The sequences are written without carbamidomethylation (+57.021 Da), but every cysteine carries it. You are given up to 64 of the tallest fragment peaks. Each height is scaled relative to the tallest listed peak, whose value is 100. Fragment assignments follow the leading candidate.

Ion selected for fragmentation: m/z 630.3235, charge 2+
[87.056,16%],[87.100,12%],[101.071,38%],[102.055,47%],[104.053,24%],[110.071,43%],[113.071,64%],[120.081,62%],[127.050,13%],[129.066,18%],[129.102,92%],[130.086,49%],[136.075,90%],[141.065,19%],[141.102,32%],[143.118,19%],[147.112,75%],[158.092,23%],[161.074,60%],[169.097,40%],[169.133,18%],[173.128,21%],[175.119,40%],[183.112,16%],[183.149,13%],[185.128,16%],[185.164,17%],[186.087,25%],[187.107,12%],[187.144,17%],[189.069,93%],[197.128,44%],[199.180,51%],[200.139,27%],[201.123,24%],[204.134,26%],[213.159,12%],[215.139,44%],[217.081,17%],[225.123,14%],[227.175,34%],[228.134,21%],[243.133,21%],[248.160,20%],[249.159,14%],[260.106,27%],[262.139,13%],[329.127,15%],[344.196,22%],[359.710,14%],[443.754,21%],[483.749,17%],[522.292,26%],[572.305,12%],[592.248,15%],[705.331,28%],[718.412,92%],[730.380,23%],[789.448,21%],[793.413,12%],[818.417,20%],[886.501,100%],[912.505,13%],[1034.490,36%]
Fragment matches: 87.056 -> N immonium | 104.053 -> M immonium | 120.081 -> F immonium | 129.102 -> y1-H2O | 130.086 -> y1-NH3 | 147.112 -> y1 | 161.074 -> a2 | 189.069 -> b2 | 260.106 -> b3 | 262.139 -> y2 | 344.196 -> internal-PVF | 359.710 -> y6^2 | 443.754 -> y8^2 | 522.292 -> y4 | 572.305 -> internal-PVFLD | 718.412 -> y6 | 789.448 -> y7 | 886.501 -> y8
Peptide: GMANPAPVFLDK - confident, 99%
Modifications: none
Elemental formula: C57H90N14O16S
Calculated monoisotopic mass: 1258.6380 Da
Bond coverage: 8 of 11
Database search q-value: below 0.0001
Measured neutral mass: 1258.632 Da
Order not fixed by the main ion series: G1-M2, P7-V8, F9-L10

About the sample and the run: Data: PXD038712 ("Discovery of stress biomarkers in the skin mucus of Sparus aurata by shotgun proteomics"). This one is from Sparus aurata. The sample: material: skin mucus; treatment: hypoxia. The enzyme used for digestion was trypsin. Recorded on Q Exactive.